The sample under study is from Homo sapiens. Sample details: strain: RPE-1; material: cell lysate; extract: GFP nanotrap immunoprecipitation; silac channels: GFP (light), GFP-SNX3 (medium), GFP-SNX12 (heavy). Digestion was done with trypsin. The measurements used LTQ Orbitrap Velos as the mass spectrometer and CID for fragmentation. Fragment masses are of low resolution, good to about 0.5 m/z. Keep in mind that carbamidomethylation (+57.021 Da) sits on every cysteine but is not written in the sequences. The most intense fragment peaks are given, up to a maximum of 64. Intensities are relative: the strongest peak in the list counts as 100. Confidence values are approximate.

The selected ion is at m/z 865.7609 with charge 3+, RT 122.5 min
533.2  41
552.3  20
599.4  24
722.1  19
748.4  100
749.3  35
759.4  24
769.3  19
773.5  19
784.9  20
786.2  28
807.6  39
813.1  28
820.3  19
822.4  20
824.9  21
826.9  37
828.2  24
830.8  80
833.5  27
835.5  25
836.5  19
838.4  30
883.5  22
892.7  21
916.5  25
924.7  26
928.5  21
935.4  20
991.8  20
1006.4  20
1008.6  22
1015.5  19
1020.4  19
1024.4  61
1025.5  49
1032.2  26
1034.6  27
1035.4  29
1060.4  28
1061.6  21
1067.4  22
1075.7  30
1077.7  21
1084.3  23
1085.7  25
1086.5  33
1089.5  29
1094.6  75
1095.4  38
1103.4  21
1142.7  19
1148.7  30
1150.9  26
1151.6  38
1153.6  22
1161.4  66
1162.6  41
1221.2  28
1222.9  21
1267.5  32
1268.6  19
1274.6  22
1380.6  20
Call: M[Oxidation]FLGDNAHLSIINEYLSQSYQK[Label:13C(6)15N(2)] (almost certain, 99%)
Elemental formula: C109[13C]6H175N27[15N]2O37S; Theoretical neutral mass: 2594.2566 Da; Intensity explained: 38%; Cleavages seen: 12 of 21; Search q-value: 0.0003; From protein: Ras GTPase-activating-like protein IQGAP1 (IQGAP1, P46940); Location: 1240-1261; Precursor neutral mass: 2594.261 Da; Residues the ladder does not order: M1-F2, G4-D5, N6-L9, S10-I11, Y15-L16, S17-Q18, Y20-Q21
Matched peaks: 533.2: y4 | 748.4: y6 | 1024.4: y8 | 1153.6: y9 | 1267.5: y10 | 1380.6: y11 | 1008.6: y17++ | 1094.6: y19++ | 1150.9: y20++ | 1015.5: b9 | 722.1: b13++ | 924.7: b16++ | 1032.2: b18++ | 1075.7: b19++ | 1221.2: b21++ | 1006.4: y8-H2O | 1084.3: b10-H2O | 599.4: b11-H2O++ | 749.3: y6 isotope | 1025.5: y8 isotope | 1268.6: y10 isotope